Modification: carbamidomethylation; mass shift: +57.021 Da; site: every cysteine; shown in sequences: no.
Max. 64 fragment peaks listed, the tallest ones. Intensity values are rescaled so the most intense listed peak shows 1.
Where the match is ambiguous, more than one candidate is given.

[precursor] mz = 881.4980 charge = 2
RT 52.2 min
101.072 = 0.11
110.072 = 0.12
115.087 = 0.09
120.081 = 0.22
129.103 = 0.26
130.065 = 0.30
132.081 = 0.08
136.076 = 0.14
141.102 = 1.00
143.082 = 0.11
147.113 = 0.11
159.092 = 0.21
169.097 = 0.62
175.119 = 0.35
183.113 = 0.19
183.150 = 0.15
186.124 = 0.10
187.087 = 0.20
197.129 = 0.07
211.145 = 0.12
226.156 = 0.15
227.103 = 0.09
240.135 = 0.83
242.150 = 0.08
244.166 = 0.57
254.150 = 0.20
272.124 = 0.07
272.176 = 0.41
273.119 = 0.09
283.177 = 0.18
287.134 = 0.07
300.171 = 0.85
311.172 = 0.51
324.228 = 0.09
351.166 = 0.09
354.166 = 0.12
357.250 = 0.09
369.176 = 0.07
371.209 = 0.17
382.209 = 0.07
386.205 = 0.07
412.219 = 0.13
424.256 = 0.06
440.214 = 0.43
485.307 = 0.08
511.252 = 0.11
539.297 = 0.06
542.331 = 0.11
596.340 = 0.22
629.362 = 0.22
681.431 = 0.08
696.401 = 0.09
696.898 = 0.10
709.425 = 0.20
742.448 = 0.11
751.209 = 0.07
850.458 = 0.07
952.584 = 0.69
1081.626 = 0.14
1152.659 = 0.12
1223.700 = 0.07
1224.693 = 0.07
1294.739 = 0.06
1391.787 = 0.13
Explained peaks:
| m/z | ion |
|---|---|
| 300.17 | b2 |
| 240.14 | internal APA |
| 952.58 | y9 |
| 244.17 | y2 |
| 311.17 | internal APAA |
| 440.21 | internal PAAAE |
| 272.18 | a2 |
| 129.10 | y1-H2O |
| 596.34 | internal PLLSGQ |
| 629.36 | y6 |
| 159.09 | imm(W) |
| 371.21 | b3 |
| 226.16 | y2-H2O |
| 1081.63 | y10 |
| 1391.79 | y14 |
| 1152.66 | y11 |
| 101.07 | imm(Q) |
| 147.11 | y1 |
| 742.45 | y7 |
| 542.33 | y5 |
| 696.90 | y14²⁺ M+1 |
| 324.23 | internal PLL |
| 696.40 | y14²⁺ |
| 273.12 | internal SGQ |
| 357.25 | y3 |
| 485.31 | y4 |
| 272.12 | internal AAE |
| 369.18 | internal AAEP |
| 1224.69 | y12 M+1 |
| 386.21 | internal LSGQ |
| 1223.70 | y12 |
| 539.30 | b5 |
| 1294.74 | y13 |
Rank 1: LWAPAAAEPLLSGQLPK
Match confidence: confident
Elemental formula: C83H132N20O22; Calculated mass: 1760.9825 Da; Error: -0.6 ppm; Cleavages seen: 14 of 16; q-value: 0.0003; Precursor neutral mass: 1760.981 Da

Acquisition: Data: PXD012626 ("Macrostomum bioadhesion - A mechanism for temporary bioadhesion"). The sample comes from Macrostomum lignano. Sample conditions: strain: DV1. Digestion of the proteins employed trypsin. Instrument: Q Exactive (fragmentation by HCD).